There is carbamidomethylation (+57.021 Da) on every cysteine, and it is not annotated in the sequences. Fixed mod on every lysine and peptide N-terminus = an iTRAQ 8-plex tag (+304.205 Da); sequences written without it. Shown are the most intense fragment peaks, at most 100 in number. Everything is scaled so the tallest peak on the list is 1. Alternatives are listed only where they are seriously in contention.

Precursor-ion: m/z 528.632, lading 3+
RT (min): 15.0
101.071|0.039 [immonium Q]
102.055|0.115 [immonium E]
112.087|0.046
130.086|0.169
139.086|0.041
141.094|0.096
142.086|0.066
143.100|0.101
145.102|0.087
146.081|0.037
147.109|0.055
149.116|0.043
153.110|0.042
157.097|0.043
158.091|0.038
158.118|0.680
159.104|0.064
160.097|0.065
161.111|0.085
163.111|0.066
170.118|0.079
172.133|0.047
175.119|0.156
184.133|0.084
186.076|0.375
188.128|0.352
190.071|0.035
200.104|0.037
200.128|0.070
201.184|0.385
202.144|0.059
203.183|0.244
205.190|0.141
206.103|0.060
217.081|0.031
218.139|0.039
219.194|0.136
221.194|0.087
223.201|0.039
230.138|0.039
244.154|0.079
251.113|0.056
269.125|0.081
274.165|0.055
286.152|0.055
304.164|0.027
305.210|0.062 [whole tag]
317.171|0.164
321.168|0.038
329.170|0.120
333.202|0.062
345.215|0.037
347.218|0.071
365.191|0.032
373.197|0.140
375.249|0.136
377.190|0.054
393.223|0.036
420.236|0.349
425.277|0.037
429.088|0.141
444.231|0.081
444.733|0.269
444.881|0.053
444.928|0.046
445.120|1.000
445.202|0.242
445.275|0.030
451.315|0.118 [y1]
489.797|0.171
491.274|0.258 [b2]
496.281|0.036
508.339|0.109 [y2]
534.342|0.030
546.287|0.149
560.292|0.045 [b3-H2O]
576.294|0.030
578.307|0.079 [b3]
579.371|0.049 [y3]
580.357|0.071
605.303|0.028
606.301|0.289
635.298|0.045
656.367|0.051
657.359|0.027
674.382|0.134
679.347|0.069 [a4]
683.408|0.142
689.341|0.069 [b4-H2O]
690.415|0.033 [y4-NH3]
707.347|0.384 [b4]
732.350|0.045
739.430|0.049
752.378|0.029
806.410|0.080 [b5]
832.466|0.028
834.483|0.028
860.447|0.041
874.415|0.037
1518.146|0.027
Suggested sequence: ADSEVAQAGK
Confidence: probable, 90%
Mods: only the fixed ones
Molecular formula: C53[13C]14H114N18[15N]2O23
Matched intensity: 14%
Bonds covered: 7 of 9
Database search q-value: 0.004
Protein: Tripartite motif-containing 33 (Trim33, A0ABK0M0K4)
Neutral mass: 1582.874 Da

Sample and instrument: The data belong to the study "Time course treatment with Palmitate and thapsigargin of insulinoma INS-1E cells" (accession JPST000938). Sampled organism(s): Rattus rattus. Sample conditions: material: INS-1E insulinoma cells; strain: INS-1E. Cleaved with trypsin. Spectra were recorded on LTQ Orbitrap Velos using HCD fragmentation.